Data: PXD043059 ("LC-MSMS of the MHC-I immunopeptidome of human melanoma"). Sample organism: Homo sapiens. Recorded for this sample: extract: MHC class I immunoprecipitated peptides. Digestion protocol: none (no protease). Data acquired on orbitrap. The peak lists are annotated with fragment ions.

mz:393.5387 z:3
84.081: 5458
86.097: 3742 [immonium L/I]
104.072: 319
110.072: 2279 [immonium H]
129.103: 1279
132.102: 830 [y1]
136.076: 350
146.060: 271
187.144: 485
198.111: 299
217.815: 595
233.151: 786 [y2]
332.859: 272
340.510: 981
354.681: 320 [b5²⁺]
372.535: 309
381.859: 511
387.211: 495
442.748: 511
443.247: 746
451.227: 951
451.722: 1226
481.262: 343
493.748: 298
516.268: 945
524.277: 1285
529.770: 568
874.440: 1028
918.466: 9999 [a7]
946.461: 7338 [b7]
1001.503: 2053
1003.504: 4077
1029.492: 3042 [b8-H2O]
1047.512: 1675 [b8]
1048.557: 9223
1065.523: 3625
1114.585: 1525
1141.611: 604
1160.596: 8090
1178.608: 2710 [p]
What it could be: {"REHERTHTI": 0.90}
Bonds covered: 3 of 8
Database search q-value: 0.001
Source protein: Zinc finger protein 20 (ZNF20, P17024)
Residues: 522-530
Species: Homo sapiens